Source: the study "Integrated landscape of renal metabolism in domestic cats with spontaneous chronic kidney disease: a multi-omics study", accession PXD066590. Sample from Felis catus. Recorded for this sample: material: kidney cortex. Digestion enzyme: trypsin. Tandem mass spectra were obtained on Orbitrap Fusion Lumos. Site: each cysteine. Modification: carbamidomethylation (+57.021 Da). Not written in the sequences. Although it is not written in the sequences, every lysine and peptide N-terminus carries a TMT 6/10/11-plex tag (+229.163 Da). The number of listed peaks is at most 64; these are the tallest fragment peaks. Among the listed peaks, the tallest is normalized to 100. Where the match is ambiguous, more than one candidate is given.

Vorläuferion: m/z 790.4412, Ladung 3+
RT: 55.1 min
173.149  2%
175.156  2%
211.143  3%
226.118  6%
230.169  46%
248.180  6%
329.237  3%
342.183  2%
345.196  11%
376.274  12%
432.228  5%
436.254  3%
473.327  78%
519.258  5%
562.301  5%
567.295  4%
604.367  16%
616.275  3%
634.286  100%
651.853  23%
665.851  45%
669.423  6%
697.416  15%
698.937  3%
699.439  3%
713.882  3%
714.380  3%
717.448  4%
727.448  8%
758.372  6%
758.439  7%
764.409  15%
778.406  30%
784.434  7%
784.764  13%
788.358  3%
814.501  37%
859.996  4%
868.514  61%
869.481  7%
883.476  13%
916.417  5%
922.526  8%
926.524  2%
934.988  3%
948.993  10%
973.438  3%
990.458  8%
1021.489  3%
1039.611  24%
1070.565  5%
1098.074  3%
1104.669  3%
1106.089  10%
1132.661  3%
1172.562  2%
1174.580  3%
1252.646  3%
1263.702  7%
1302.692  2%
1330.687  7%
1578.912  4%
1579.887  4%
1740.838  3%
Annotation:
634.29	b4
473.33	y2
868.51	y12++
230.17	whole tag
665.85	b9++
814.50	y5
778.41	b11++
1039.61	y7
604.37	y3
697.42	internal PGQGK
883.48	b13++
784.76	precursor-NH3+++
376.27	y1
345.20	b1
948.99	b14++
727.45	y9++
1330.69	b9
784.43	precursor-H2O+++
226.12	internal PQ
519.26	b3
916.42	b7
432.23	b2
860.00	y12-NH3++
567.30	internal PQPLM
717.45	y4
616.28	b4-H2O
714.38	b10++
699.44	y4-H2O
698.94	y8++
788.36	b6
211.14	internal PL
973.44	b8
436.25	internal PQPL
342.18	internal PLM
1302.69	a9
Leading candidate: DSSDPGQGKPQPLMPK
ID confidence: 99%
Modifications: only the fixed ones
Chemical formula: C95[13C]12H176N23[15N]3O31S
Neutral mass: 2368.302 Da
Order taken from the database: P5-G6